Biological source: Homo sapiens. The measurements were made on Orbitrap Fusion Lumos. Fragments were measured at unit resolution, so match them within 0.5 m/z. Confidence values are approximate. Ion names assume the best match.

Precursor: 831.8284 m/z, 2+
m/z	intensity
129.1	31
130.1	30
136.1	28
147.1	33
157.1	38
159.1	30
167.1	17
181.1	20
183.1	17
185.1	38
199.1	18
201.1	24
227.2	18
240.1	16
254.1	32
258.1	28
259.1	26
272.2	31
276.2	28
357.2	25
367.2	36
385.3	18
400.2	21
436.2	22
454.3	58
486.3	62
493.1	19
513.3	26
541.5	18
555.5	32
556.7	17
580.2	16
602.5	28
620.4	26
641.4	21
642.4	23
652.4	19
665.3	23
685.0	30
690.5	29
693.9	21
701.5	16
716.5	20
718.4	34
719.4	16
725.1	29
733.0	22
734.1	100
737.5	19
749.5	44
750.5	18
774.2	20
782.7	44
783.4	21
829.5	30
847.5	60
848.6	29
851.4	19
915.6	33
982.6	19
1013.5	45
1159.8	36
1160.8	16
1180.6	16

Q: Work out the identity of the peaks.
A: y1 +K (147.1) | y2 +E (276.2) | y4 +PL (486.3) | y7 +PPS(+79.97) (847.5) | b2 +SP (185.1) | b3 +S (272.2) | b4 +L (385.3) | y1-H2O (129.1) | y2-H2O (258.1) | y6-H3PO4 (652.4) | y7-H3PO4 (749.5) | y9-H3PO4 (1013.5) | y10-H3PO4 (1180.6) | b2-H2O (167.1) | b3-H2O (254.1) | b4-H2O (367.2) | b5-H3PO4 (454.3) | b7-H3PO4 (718.4) | a2 (157.1) | a4 (357.2) | parent-H3PO4^2 (782.7) | b7-H3PO4 13C (719.4) | y7 13C (848.6)

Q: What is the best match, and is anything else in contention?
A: SPSLS(+79.97)PS(+79.97)PPS(+79.97)PLEK
Confidence: 95%

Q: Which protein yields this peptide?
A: Microtubule-associated protein 1B (MAP1B, P46821), residues 1256 to 1269.

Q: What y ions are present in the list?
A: y1, y2, y4 and y7.